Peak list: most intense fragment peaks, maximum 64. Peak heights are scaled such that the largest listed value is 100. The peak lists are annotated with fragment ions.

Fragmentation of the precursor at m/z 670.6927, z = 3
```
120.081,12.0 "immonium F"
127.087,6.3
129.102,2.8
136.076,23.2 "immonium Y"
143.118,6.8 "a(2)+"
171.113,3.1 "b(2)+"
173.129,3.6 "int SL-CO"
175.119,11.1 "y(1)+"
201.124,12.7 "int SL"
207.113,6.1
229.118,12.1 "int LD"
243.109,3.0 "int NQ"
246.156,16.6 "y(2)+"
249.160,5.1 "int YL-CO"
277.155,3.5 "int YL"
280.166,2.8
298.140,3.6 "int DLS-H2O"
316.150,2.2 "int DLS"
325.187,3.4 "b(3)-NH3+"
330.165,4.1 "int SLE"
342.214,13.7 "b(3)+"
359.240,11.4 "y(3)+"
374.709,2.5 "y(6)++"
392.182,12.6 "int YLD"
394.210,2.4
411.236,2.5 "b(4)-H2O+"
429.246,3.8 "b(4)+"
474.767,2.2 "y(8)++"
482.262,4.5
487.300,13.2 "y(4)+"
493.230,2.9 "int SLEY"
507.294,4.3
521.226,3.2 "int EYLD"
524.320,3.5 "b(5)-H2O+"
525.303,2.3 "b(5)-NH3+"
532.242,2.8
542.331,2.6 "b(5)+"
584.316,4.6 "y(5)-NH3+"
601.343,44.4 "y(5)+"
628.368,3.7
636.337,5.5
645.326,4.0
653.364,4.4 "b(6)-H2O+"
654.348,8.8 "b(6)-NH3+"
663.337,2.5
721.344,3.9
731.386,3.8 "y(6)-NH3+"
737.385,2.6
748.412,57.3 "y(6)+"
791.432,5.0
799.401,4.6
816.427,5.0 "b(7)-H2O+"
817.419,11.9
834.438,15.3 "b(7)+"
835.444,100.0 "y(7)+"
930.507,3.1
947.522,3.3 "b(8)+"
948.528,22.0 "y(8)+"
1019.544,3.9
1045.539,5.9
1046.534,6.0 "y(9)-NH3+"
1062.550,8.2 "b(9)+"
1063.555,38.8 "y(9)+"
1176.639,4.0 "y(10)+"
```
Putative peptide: GLK[+43.0058]SLEYLDLSFNQIAR
P(correct): 90%
Formula: C90H144N24O28; Calculated mass: 2009.0582 Da; Error: -1.0 ppm; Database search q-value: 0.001; Protein: Lumican (LUM, P51884); Residues: 182-198; Order not shown by the fragments: G1-L2, E6-Y7

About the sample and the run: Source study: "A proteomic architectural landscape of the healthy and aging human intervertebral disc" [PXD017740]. The biological source of the sample is Homo sapiens. The protease used was trypsin. Spectra were acquired by HCD fragmentation; the instrument was Orbitrap Fusion Lumos.